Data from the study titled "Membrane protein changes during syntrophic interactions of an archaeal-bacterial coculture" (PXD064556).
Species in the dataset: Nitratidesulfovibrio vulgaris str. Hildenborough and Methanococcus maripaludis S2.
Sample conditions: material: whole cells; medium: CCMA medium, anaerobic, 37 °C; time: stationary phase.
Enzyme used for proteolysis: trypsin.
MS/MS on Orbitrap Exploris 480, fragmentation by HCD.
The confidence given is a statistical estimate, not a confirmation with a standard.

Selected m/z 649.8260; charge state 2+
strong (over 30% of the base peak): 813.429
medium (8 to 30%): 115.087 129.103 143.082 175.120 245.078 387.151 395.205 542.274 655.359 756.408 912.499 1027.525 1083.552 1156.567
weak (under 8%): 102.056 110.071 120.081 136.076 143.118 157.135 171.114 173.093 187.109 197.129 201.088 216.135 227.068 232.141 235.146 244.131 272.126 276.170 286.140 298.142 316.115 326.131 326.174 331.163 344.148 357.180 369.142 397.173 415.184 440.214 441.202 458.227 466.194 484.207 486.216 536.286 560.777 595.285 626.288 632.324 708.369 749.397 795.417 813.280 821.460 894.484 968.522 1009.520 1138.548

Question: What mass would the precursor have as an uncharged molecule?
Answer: 1297.637 Da, calculated as (m/z − 1.00728) × 2.

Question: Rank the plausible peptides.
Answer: AAEDVGTLFYGR, high

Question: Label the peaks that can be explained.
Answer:
mz,ion
102.056,imm E
115.087,a2
120.081,imm F
136.076,imm Y
143.082,b2
173.093,internal AE-28
175.120,y1
201.088,internal AE
227.068,internal ED-18
232.141,y2
244.131,a3
245.078,internal ED
272.126,b3
316.115,internal AED
344.148,internal EDV
369.142,b4-18
387.151,b4
395.205,y3
415.184,internal AEDV
542.274,y4
655.359,y5
756.408,y6
795.417,y7-18
813.429,y7
894.484,y8-18
912.499,y8
1009.520,y9-18
1027.525,y9
1138.548,y10-18
1156.567,y10
Probable second peptide in the scan: SKDFILSFGER (2+, m/z 649.85): b2 216.135, b3 331.163, y5 595.285, y6 708.369, y7 821.460, y8 968.522, y9 1083.552